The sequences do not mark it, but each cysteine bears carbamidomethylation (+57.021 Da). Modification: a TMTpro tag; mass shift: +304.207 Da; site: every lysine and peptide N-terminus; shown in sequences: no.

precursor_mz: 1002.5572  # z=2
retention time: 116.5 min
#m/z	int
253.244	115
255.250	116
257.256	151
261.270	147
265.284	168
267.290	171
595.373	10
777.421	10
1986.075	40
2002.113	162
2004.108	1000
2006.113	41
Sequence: VQNMALYADVSGK 0.60
Neutral mass: 2003.100 Da
Peak assignments: 595.37 (y3); 777.42 (b4); 2004.11 (precursor)

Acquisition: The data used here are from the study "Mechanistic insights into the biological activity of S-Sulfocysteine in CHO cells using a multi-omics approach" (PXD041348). The material is from Cricetulus griseus. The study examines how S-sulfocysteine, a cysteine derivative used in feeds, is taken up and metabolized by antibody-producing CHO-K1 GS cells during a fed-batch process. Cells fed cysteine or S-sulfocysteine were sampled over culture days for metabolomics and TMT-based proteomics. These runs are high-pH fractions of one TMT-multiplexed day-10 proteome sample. Sample conditions: run type: fraction series; strain: CHO-K1 GS; material: cells; extract: tryptic peptides, high pH reversed-phase fraction; fraction: fraction 3. For digestion, trypsin was used. The instrument used was timsTOF Pro.